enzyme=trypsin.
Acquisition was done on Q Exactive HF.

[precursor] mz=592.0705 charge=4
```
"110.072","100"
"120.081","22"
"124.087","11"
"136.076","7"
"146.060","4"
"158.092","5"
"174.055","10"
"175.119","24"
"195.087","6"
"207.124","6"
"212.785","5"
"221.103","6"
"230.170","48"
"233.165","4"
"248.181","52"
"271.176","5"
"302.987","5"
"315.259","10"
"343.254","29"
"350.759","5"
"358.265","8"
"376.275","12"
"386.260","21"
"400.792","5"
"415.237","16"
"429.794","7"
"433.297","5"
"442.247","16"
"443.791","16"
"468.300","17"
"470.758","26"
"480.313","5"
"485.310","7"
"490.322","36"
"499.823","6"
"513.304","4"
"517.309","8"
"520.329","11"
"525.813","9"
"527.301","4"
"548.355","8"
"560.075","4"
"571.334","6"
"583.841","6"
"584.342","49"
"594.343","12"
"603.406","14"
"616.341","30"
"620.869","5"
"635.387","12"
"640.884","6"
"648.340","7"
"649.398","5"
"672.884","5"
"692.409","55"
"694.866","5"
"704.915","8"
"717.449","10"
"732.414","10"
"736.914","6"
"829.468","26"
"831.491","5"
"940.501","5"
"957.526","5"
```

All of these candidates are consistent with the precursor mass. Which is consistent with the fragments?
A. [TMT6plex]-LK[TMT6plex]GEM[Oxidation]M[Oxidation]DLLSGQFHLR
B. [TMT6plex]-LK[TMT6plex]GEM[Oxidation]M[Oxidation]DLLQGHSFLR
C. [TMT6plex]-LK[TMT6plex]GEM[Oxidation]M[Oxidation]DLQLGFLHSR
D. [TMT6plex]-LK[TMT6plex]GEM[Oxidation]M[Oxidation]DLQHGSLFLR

Best fit: D
Number of matched b and y ions: 7 for A, 7 for B, 9 for C and 12 for D.

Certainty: secure, 99%
Fragment assignments:
Imm-H: 110.072
Imm-F: 120.081
y(1)-NH3+: 158.092
y(1)+: 175.119
internal HG: 195.087
whole tag: 230.170
y(2)-NH3+: 271.176
a(1)+: 315.259
b(1)+: 343.254
b(2)++: 350.759
y(7)++: 415.237
b(4)++: 443.791
y(8)-NH3++: 470.758
b(5)++: 517.309
y(4)+: 548.355
y(5)+: 635.387
b(7)++: 648.340
y(6)+: 692.409
y(7)+: 829.468
y(8)-NH3+: 940.501
y(8)+: 957.526